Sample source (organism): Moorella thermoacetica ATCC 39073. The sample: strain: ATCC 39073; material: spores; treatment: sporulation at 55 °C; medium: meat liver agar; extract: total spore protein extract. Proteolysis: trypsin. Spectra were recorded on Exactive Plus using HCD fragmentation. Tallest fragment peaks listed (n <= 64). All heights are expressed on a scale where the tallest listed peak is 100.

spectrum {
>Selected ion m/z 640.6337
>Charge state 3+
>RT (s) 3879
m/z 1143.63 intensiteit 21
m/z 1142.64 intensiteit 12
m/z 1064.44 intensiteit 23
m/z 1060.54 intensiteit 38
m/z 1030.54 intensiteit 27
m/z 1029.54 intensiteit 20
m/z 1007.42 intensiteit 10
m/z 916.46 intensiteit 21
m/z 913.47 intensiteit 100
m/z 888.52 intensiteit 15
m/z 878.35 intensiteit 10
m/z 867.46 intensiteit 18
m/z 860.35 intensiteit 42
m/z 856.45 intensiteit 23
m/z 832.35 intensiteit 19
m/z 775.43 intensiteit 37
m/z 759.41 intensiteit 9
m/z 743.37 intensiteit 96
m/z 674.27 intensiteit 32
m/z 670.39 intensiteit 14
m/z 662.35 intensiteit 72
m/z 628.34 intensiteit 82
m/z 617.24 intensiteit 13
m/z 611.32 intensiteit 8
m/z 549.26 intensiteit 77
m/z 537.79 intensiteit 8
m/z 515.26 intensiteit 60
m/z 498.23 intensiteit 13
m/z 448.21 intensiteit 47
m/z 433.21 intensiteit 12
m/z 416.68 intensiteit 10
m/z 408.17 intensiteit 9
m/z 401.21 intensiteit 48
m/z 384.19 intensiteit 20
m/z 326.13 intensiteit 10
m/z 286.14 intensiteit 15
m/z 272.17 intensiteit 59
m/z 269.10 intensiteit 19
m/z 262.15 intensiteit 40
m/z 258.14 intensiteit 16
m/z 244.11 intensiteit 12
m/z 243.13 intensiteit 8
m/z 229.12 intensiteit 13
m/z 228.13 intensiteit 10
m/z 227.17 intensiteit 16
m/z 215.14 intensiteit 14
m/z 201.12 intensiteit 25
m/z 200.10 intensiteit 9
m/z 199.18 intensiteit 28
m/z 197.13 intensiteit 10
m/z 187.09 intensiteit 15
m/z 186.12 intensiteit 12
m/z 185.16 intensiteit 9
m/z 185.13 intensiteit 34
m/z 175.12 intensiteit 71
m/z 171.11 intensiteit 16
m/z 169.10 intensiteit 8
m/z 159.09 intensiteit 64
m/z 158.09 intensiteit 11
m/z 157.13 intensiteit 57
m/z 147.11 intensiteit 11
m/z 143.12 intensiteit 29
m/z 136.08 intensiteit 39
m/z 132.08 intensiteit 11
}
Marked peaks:
  175.12 y1
  401.21 y3
  515.26 y4
  628.34 y5
  743.37 y6
  856.45 y7
  913.47 y8
  1060.54 y9
  269.10 b2
  326.13 b3
  617.24 b5
  674.27 b6
  860.35 b7
  1007.42 b8
  1064.44 b9
  158.09 y1-NH3
  384.19 y3-NH3
  498.23 y4-NH3
  611.32 y5-NH3
  832.35 a7
  143.12 int GL-CO
  171.11 int GL
  201.12 int LD-CO
  228.13 int IN
  229.12 int LD
  244.11 int GW
  286.14 int GLD
  433.21 int FGLD
  136.08 imm Y
  159.09 imm W
Proposed sequence: MHGYQGWFGLDINPER
Assignment confidence: firm
PTMs: none | Formula: C87H122N24O24S | Mass error: +0.4 ppm | Intensity explained: 55% | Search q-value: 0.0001 | Observed mass: 1918.879 Da
Apparently also in the isolation window: AIAQTGMKDILILTGESR (3+, m/z 639.69): b2 185.13, y2 262.15, y4 448.21, y5 549.26, y6 662.35, y7 775.43, y8 888.52, b9 916.46, b10 1029.54